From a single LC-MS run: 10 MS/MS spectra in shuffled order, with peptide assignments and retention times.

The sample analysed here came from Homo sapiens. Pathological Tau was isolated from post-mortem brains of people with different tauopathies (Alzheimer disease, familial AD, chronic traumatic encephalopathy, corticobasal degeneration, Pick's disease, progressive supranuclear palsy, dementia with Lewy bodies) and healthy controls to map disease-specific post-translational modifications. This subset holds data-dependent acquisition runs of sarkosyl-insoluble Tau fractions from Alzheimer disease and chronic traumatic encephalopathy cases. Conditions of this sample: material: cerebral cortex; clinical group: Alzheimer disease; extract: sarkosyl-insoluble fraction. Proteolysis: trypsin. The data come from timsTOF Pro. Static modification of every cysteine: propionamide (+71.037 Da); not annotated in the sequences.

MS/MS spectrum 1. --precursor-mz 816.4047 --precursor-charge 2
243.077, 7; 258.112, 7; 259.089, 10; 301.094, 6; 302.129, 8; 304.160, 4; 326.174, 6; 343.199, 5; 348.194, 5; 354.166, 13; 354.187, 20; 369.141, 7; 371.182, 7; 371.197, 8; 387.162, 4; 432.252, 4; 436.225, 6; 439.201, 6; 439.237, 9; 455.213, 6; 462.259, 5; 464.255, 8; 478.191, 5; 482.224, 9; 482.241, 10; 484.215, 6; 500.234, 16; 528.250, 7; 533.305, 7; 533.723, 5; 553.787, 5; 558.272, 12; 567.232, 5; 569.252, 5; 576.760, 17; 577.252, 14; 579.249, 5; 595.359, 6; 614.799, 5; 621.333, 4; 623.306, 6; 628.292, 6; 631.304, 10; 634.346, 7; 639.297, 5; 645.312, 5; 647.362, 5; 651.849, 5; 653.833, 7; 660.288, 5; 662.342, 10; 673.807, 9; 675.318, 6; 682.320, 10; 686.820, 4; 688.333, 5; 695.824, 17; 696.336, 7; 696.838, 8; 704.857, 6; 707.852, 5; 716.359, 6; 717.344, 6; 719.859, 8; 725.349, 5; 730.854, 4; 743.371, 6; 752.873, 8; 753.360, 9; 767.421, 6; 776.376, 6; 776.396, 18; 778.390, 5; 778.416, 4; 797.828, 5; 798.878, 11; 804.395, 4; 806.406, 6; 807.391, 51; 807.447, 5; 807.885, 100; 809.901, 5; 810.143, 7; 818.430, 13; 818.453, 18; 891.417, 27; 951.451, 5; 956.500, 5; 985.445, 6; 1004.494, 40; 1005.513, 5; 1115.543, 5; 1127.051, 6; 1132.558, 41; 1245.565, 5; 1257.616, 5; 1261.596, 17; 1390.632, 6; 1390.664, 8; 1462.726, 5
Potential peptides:
  QLEEQLDNETKER - almost certain
Peaks accounted for:
m/z 304.16: y2+
m/z 343.20: a3+
m/z 354.17: b3-NH3+
m/z 371.20: b3+
m/z 432.25: y3+
m/z 482.22: b4-H2O+
m/z 500.23: b4+
m/z 533.31: y4+
m/z 558.27: y9-NH3++
m/z 628.29: b5+
m/z 631.30: y10++
m/z 645.31: y5-NH3+
m/z 662.34: y5+
m/z 686.82: y11-H2O++
m/z 695.82: y11++
m/z 743.37: y12-H2O++
m/z 776.40: y6+
m/z 807.39: parent-H2O++
m/z 807.89: parent-NH3++
m/z 891.42: y7+
m/z 1004.49: y8+
m/z 1115.54: y9-NH3+
m/z 1132.56: y9+
m/z 1261.60: y10+
m/z 1390.63: y11+
RT (min): 41.8

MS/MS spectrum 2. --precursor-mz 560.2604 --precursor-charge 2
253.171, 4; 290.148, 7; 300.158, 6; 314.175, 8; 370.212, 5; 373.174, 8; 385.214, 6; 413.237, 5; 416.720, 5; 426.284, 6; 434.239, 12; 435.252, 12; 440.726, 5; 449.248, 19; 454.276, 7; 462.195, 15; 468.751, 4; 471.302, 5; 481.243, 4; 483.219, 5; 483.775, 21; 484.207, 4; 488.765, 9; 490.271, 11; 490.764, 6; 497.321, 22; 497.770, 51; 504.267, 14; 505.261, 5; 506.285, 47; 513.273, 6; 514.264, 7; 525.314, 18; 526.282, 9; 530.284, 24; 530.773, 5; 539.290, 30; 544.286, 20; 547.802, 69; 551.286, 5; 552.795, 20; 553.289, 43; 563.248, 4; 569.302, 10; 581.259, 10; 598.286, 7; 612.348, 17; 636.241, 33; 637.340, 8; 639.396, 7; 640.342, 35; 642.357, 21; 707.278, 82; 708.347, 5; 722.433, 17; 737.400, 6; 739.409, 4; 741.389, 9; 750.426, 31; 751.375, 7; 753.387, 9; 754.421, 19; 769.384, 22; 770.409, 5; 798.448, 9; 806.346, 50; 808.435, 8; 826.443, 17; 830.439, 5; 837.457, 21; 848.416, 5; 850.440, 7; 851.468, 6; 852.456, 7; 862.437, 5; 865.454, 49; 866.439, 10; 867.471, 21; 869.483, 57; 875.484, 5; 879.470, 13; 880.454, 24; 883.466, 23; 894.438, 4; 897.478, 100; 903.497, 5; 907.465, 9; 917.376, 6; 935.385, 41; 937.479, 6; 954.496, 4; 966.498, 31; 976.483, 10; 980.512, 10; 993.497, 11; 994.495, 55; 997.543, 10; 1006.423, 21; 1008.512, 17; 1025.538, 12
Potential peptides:
  LAEVACGDDR - almost certain
Peaks accounted for:
m/z 290.15: y2+
m/z 314.18: b3+
m/z 413.24: b4+
m/z 462.20: y4+
m/z 636.24: y5+
m/z 707.28: y6+
m/z 806.35: y7+
m/z 917.38: y8-H2O+
m/z 935.39: y8+
m/z 1006.42: y9+
RT (min): 20.5

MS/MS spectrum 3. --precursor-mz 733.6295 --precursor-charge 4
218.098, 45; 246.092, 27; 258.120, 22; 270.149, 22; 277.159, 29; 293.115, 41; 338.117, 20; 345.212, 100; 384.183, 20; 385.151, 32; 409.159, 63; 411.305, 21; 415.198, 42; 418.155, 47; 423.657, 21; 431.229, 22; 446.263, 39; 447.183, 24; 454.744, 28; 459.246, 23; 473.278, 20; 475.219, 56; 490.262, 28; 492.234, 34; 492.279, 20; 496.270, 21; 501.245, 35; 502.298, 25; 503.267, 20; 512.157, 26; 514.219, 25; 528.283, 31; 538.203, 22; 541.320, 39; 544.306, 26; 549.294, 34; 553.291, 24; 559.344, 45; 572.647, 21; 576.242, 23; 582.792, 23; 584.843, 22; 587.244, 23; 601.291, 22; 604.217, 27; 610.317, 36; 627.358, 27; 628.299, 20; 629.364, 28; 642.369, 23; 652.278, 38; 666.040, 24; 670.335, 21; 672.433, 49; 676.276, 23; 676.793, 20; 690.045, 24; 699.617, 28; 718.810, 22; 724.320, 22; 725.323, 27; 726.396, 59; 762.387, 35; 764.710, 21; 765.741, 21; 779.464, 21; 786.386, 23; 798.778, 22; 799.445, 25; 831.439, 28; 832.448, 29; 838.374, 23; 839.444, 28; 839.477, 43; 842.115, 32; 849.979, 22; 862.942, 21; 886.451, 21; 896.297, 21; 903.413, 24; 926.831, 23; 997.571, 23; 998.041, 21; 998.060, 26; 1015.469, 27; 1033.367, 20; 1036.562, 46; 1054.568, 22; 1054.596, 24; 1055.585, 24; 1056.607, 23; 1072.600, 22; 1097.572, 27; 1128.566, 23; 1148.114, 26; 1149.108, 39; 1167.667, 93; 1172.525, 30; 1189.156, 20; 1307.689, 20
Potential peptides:
  CAYEVTQAN(deam)GKWEVLIGSTHILTPTK - highly likely
Peaks accounted for:
m/z 218.10: a2+
m/z 246.09: b2+
m/z 345.21: y3+
m/z 409.16: b3+
m/z 415.20: internal-WEV
m/z 446.26: y4+
m/z 501.25: internal-GKWE
m/z 528.28: internal-WEVL
m/z 538.20: b4+
m/z 559.34: y5+
m/z 627.36: y17+++
m/z 672.43: y6+
m/z 765.74: y21+++
m/z 798.78: y22+++
m/z 839.48: y15-NH3++
m/z 997.57: y9+
m/z 998.04: y18++
m/z 1036.56: y10-H2O+
m/z 1054.60: y10+
m/z 1148.11: y21++
m/z 1167.67: y11+
m/z 1189.16: y22-NH3++
RT (min): 93.4

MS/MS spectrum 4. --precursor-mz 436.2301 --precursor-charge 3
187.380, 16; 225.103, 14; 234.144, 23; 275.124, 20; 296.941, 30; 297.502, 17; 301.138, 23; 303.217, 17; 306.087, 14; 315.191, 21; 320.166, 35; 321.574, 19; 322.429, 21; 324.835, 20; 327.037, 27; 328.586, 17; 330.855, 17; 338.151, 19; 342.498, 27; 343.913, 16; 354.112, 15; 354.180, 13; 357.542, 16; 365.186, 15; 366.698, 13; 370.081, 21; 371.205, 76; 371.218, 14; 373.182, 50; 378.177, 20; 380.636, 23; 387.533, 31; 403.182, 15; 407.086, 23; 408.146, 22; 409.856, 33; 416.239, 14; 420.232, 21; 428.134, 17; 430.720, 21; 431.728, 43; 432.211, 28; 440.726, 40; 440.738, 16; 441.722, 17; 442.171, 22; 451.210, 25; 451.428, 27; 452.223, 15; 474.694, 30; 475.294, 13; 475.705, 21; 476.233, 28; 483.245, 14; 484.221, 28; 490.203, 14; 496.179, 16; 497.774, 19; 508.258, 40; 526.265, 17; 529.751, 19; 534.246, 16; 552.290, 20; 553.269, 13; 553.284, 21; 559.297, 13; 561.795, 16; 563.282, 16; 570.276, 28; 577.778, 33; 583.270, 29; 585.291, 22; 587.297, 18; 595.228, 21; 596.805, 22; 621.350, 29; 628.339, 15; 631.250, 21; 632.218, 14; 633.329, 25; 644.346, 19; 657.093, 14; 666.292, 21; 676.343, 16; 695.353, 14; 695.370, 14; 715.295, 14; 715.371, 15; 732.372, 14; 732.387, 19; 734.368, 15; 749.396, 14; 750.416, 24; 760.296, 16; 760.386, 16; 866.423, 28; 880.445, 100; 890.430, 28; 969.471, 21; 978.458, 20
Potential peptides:
  NAQIMQLHHSK - almost certain
Peaks accounted for:
m/z 234.14: y2+
m/z 354.18: y3-NH3+
m/z 366.70: y6-NH3++
m/z 371.21: y3+
m/z 431.73: y7-H2O++
m/z 432.21: y7-NH3++
m/z 440.73: y7++
m/z 508.26: y4+
m/z 552.29: y9-H2O++
m/z 596.81: y10++
m/z 621.35: y5+
m/z 732.37: y6-NH3+
m/z 749.40: y6+
m/z 880.45: y7+
RT (min): 3.5

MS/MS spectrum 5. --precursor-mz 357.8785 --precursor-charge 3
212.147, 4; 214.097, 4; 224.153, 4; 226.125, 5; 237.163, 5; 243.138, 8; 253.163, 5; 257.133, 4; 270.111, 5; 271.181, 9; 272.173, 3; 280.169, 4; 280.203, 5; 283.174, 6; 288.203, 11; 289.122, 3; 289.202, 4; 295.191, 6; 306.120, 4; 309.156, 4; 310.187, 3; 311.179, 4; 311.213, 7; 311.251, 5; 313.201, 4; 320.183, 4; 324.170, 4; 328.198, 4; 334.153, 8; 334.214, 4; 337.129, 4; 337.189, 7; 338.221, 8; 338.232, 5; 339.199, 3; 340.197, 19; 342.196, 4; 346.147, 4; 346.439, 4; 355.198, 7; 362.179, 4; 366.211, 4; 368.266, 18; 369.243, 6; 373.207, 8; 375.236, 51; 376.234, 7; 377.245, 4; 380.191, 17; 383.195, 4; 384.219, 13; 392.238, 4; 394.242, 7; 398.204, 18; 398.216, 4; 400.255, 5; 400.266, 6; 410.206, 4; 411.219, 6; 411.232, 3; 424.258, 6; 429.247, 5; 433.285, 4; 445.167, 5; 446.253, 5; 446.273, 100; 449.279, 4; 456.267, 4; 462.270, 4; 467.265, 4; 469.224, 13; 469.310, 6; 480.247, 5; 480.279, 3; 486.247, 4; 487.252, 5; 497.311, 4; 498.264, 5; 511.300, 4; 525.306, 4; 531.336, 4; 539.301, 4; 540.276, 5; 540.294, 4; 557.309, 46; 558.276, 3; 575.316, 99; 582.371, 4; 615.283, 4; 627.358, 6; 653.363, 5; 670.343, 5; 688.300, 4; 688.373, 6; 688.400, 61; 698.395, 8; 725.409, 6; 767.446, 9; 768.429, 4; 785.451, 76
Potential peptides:
  TGKPIEASIR - almost certain
Peaks accounted for:
m/z 271.18: y2-NH3+
m/z 288.20: y2+
m/z 340.20: b7-H2O++
m/z 366.21: b4-H2O+
m/z 375.24: y3+
m/z 429.25: y4-NH3+
m/z 446.27: y4+
m/z 480.28: b5-NH3+
m/z 497.31: b5+
m/z 557.31: y5-H2O+
m/z 575.32: y5+
m/z 688.40: y6+
m/z 767.45: y7-H2O+
m/z 768.43: y7-NH3+
m/z 785.45: y7+
RT (min): 16.2

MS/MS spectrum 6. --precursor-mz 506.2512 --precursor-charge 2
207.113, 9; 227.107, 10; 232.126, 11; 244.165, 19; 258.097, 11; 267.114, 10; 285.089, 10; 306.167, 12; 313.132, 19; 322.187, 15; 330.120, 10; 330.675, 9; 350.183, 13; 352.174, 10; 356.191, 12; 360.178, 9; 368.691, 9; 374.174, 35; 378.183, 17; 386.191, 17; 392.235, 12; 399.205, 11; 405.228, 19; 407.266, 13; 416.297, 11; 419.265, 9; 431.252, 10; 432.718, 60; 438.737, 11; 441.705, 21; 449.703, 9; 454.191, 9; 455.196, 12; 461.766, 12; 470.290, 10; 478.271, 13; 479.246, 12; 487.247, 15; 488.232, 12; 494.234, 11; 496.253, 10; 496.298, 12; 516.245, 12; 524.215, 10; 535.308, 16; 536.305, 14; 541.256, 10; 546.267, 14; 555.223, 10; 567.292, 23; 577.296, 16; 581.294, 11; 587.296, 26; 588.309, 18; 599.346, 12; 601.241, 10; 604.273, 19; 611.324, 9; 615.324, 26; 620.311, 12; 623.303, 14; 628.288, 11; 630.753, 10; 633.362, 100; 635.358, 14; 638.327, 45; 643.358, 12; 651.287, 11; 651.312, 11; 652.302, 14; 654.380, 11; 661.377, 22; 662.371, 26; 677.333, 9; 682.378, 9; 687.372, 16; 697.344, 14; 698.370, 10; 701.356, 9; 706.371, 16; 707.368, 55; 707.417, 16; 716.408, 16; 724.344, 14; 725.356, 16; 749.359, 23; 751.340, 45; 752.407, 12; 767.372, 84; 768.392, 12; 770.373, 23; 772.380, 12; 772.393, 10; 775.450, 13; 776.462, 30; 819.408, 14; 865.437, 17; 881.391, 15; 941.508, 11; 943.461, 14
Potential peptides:
  FPEAASSFR - almost certain
Peaks accounted for:
m/z 322.19: y2+
m/z 374.17: b3+
m/z 432.72: y8++
m/z 496.25: y4+
m/z 516.25: b5+
m/z 567.29: y5+
m/z 620.31: y6-H2O+
m/z 638.33: y6+
m/z 749.36: y7-H2O+
m/z 767.37: y7+
RT (min): 37.9

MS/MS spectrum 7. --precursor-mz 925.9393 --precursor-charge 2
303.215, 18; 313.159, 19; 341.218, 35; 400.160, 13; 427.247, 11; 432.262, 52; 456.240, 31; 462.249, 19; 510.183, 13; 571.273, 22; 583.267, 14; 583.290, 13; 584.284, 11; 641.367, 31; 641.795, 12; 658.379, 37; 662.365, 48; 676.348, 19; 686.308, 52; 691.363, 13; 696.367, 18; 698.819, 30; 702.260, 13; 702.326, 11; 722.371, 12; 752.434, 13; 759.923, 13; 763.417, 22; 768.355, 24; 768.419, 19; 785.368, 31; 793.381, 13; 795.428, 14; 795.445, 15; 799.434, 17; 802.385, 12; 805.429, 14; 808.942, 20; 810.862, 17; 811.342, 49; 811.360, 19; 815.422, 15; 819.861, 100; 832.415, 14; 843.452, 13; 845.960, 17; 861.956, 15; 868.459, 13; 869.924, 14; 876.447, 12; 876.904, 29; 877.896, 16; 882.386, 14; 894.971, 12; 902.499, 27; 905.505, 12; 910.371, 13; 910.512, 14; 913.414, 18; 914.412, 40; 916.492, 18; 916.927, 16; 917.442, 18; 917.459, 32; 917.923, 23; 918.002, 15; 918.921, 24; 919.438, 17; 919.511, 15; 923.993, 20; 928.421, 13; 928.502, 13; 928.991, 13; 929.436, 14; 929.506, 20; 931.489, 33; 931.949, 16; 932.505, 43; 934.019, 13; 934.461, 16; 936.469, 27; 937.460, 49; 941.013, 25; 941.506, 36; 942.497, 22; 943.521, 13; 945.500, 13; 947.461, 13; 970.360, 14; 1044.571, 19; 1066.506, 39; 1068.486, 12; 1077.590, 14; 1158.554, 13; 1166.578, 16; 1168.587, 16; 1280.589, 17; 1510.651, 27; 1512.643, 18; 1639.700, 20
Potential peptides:
  VIQDDDVECTMVEKR - almost certain
Peaks accounted for:
m/z 303.22: y2+
m/z 341.22: b3+
m/z 432.26: y3+
m/z 456.24: b4+
m/z 571.27: b5+
m/z 583.29: y9++
m/z 662.37: y5+
m/z 686.31: b6+
m/z 763.42: y6+
m/z 785.37: b7+
m/z 810.86: y13-H2O++
m/z 811.34: y13-NH3++
m/z 811.36: y13-H2O++ isotope
m/z 819.86: y13++
m/z 914.41: b8+
m/z 916.93: parent-H2O++
m/z 937.46: y7+
m/z 1066.51: y8+
m/z 1280.59: y10+
m/z 1510.65: y12+
RT (min): 54.0

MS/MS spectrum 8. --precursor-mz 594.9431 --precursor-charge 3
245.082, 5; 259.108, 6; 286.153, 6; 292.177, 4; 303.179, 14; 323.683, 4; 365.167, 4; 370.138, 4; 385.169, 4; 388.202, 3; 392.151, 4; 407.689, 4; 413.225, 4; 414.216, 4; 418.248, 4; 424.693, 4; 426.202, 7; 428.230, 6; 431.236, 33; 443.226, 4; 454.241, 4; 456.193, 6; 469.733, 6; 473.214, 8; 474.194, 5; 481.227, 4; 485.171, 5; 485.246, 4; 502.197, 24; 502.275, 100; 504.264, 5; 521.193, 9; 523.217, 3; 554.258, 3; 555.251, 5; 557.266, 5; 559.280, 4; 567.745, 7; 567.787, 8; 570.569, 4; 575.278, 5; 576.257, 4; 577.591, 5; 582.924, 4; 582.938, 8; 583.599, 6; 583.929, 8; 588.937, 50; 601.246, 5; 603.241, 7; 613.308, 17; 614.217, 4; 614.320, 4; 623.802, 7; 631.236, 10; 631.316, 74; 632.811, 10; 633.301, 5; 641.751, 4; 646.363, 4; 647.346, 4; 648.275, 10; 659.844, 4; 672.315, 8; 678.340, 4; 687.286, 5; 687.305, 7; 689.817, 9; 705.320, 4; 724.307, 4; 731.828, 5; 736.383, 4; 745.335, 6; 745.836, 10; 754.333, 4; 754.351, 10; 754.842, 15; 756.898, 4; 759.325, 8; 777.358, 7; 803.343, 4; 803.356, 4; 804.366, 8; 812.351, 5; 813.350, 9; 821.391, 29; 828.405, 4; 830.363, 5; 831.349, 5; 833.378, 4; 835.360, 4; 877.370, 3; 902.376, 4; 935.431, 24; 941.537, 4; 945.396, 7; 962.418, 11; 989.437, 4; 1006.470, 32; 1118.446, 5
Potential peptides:
  QFEDEKANW(kyn)EAQQR - highly likely
Peaks accounted for:
m/z 259.11: b2-NH3+
m/z 286.15: y2-NH3+
m/z 303.18: y2+
m/z 413.23: y3-H2O+
m/z 424.69: b7++
m/z 431.24: y3+
m/z 443.23: internal-EKAN
m/z 485.25: y4-NH3+
m/z 502.20: b4-H2O+
m/z 502.28: y4+
m/z 559.28: y9-NH3++
m/z 567.75: b9-H2O++
m/z 567.79: y9++
m/z 588.94: parent-H2O+++
m/z 613.31: y5-H2O+
m/z 623.80: y10-NH3++
m/z 631.24: b5-H2O+
m/z 631.32: y5+
m/z 689.82: y11++
m/z 745.34: y12-H2O++
m/z 745.84: y12-NH3++
m/z 754.35: y12++
m/z 759.33: b6-H2O+
m/z 804.37: y6-NH3+
m/z 821.39: y6+
m/z 830.36: b7-H2O+
m/z 831.35: b7-NH3+
m/z 935.43: y7+
m/z 945.40: b8-NH3+
m/z 962.42: b8+
m/z 989.44: y8-NH3+
m/z 1006.47: y8+
RT (min): 27.3

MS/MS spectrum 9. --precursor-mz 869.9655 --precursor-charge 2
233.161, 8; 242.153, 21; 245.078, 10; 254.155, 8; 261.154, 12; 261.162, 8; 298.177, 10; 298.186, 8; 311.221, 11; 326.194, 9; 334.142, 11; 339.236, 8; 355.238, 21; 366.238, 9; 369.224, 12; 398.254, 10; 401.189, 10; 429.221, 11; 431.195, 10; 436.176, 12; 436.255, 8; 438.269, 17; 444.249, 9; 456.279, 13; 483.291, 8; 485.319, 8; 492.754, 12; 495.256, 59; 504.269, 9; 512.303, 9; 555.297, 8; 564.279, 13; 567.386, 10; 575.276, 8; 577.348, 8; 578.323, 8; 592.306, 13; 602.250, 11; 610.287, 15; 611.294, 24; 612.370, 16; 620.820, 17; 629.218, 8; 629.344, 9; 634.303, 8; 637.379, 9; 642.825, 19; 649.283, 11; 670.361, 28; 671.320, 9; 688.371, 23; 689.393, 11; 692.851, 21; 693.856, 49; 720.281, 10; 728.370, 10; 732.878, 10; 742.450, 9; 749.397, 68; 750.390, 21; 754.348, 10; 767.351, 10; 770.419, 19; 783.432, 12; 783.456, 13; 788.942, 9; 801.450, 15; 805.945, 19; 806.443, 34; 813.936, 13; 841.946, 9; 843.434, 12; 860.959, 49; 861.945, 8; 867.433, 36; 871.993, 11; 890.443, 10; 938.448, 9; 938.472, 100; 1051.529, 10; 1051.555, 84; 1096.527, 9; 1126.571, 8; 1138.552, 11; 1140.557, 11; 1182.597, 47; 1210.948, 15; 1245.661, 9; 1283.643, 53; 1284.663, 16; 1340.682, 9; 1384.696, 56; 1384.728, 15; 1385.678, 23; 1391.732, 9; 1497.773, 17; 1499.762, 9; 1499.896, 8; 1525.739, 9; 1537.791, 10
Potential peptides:
  GAILTTMLATRN(deam)FSGGK - almost certain
Peaks accounted for:
m/z 242.15: b3+
m/z 261.15: y3+
m/z 334.14: internal-TTM
m/z 355.24: b4+
m/z 438.27: b5-H2O+
m/z 456.28: b5+
m/z 495.26: y5+
m/z 610.29: y6+
m/z 670.36: b7-H2O+
m/z 688.37: b7+
m/z 692.85: y13++
m/z 749.40: y14++
m/z 783.43: b8-H2O+
m/z 801.45: b8+
m/z 805.95: y15++
m/z 806.44: y15++ isotope
m/z 860.96: parent-H2O++
m/z 867.43: y8+
m/z 938.47: y9+
m/z 1051.56: y10+
m/z 1182.60: y11+
m/z 1283.64: y12+
m/z 1384.70: y13+
m/z 1391.73: b13+
m/z 1497.77: y14+
RT (min): 67.3

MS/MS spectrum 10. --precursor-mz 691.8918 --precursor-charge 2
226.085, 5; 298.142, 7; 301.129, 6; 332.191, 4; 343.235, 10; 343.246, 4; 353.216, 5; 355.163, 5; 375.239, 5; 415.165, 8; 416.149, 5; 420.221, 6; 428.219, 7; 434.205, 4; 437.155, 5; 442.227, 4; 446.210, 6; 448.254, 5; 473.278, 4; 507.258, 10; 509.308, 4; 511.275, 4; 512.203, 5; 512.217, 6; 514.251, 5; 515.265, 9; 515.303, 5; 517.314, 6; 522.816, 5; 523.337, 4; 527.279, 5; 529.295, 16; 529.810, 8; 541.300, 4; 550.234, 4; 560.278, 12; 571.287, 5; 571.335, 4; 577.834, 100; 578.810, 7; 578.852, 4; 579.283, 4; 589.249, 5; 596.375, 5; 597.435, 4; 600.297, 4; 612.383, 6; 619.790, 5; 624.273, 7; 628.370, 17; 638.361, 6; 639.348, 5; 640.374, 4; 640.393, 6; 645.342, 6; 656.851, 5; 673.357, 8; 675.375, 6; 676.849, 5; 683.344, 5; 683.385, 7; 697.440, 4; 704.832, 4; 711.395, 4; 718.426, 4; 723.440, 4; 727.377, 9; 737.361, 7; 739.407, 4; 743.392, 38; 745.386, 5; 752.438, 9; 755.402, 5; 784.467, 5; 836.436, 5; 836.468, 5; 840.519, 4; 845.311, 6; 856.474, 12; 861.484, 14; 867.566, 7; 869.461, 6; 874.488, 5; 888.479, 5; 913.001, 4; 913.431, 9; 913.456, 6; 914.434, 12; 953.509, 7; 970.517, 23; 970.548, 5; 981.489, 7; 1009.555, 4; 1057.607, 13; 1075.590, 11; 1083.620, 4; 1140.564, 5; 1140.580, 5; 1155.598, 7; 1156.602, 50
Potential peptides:
  LIWNLDVGEPVK - almost certain
Peaks accounted for:
m/z 343.24: y3+
m/z 420.22: y8-NH3++
m/z 442.23: internal-NLDV
m/z 529.30: y5+
m/z 578.81: y10++
m/z 612.38: a5+
m/z 628.37: y6+
m/z 640.37: b5+
m/z 683.39: parent-NH3++
m/z 743.39: y7+
m/z 755.40: b6+
m/z 836.47: b7-H2O+
m/z 856.47: y8+
m/z 953.51: y9-NH3+
m/z 970.52: y9+
m/z 1156.60: y10+
RT (min): 78.3